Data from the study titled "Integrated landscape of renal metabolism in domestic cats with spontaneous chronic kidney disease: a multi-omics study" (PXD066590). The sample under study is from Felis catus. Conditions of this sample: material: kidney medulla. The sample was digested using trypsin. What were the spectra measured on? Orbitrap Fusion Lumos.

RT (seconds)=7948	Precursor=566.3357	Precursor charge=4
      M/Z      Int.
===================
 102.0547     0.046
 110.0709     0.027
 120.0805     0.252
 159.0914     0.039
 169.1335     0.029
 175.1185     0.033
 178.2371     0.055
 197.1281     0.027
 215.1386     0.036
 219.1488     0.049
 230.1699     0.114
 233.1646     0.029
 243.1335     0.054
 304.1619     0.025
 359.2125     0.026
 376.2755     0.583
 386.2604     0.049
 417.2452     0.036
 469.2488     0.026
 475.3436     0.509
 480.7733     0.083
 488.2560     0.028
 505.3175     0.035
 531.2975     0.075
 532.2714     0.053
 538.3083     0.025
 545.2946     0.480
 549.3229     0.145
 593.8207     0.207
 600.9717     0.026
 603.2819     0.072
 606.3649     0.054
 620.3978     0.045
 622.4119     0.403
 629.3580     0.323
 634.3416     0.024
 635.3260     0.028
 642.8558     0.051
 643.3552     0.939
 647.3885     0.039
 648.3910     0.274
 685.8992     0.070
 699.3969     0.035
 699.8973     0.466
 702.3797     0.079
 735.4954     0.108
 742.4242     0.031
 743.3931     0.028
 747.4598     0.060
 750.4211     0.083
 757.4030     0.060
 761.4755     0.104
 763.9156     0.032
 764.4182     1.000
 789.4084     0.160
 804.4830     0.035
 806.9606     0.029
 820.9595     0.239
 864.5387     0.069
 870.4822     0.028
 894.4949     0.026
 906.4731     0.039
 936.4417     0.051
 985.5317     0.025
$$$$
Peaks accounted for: 376.2755: y1+ +K(tmt), 475.3436: y2+ +V, 622.4119: y3+ +F, 735.4954: y4+ +L, 864.5387: y5+ +E, 359.2125: b1+ +(tmt)-E, 488.2560: b2+ +E, 603.2819: b3+ +D, 480.7733: b4++ +K(tmt), 545.2946: b5++ +E, 593.8207: b6++ +P, 643.3552: b7++ +V, 699.8973: b8++ +I, 764.4182: b9++ +E, 820.9595: b10++ +L, 894.4949: b11++ +F, 169.1335: internal PV-CO, 197.1281: internal PV, 215.1386: internal IE-CO, 243.1335: internal IE, 102.0547: immonium E, 120.0805: immonium F, 230.1699: tag ion
Proposed peptides:
1) (tmt)-EEDK(tmt)EPVIELFVK(tmt) - very high
Matched intensity: 70% | Backbone bonds with an ion: 12 of 12 | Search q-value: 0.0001 | Source protein: Chloride intracellular channel protein (CLIC4, A0ABI8AD37) | Observed mass: 2261.314 Da | Stretches of unproven order: none
Apparently also in the isolation window: (tmt)-GVYVLM(ox)SGLDLER/3 at m/z 566.31, with 175.1185: y1+, 304.1619: y2+, 386.2604: b2+, 417.2452: y3+, 532.2714: y4+, 549.3229: b3+, 648.3910: b4+, 702.3797: y6+, 761.4755: b5+, 789.4084: y7+, 936.4417: y8+